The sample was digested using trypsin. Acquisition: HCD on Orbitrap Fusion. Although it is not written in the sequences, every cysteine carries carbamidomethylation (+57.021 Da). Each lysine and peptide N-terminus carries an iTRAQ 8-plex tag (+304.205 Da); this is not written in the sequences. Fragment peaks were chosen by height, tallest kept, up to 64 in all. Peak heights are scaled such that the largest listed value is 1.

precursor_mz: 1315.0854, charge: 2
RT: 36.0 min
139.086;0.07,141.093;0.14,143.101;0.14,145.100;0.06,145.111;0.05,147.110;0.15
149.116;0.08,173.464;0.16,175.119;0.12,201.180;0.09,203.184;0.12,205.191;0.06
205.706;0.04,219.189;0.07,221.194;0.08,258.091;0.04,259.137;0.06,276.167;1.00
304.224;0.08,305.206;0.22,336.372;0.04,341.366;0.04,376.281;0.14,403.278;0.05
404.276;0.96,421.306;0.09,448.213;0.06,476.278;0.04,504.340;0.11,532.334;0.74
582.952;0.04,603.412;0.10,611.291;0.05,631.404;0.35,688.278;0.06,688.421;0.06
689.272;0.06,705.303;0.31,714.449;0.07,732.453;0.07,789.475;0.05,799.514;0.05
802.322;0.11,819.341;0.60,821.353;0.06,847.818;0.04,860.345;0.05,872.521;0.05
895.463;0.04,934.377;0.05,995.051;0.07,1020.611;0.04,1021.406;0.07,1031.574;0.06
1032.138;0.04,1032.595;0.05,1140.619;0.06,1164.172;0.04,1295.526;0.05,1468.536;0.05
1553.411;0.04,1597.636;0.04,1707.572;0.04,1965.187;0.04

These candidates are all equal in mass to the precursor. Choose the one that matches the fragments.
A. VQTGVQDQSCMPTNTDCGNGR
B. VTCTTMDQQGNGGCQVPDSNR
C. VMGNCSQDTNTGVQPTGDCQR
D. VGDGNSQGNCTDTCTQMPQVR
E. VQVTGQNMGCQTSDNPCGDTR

Select E (VQVTGQNMGCQTSDNPCGDTR).

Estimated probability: 0.99
Fragment ions:
- 276.167: y2
- 404.276: b1
- 532.334: b2
- 819.341: y7
- 631.404: b3
- 705.303: y6
- 376.281: a1
- 175.119: y1
- 802.322: y7-NH3
- 504.340: a2
- 603.412: a3
- 732.453: b4
- 1021.406: y9
- 714.449: b4-H2O
- 1031.574: b7
- 448.213: y4
- 259.137: y2-NH3
- 688.278: y6-NH3
- 789.475: b5
- 934.377: y8
- 258.091: PC internal
- 847.818: y15-H2O(2+)